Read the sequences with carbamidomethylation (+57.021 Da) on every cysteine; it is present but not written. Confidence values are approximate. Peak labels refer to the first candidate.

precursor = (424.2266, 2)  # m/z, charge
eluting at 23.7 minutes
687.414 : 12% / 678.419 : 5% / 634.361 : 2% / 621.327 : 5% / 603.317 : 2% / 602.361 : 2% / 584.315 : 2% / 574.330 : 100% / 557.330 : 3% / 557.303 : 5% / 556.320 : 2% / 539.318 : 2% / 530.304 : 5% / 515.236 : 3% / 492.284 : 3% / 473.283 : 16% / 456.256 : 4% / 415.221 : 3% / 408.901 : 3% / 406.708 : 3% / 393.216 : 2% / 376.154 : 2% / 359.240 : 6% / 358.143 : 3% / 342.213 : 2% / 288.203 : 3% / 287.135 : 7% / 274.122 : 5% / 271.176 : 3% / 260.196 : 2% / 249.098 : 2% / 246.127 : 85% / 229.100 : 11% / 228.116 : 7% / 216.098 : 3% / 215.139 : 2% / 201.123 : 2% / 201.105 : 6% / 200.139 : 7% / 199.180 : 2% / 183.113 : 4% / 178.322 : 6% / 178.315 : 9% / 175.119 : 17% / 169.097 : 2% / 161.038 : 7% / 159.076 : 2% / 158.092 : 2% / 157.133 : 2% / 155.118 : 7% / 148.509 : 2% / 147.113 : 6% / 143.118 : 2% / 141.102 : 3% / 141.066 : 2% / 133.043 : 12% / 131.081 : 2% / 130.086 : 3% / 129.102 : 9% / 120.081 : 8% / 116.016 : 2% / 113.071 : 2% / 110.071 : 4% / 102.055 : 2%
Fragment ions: y1 175.12 | y2 288.20 | y3 359.24 | y4 473.28 | y5 574.33 | y6 687.41 | b2 274.12 | y1-NH3 158.09 | y2-NH3 271.18 | y3-NH3 342.21 | y4-NH3 456.26 | y5-H2O 556.32 | y5-NH3 557.30 | a1 133.04 | a2 246.13 | p-H2O++ 415.22 | int IT 215.14 | int TN 216.10 | int TNA 287.14
Possible peptides:
1. CITNALR, probability 0.95
PTMs: only the fixed ones
Elemental formula: C34H62N12O11S

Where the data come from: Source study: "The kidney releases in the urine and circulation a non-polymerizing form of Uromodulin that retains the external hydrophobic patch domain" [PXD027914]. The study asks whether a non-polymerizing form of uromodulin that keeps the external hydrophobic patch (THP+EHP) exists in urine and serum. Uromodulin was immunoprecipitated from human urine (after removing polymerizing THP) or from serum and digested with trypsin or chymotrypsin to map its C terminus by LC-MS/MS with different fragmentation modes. Experimental condition: organism: Homo sapiens; method: Orbitrap Fusion Lumos, trypsin digest, EThcD. The digest was prepared with trypsin. Fragmentation technique: HCD.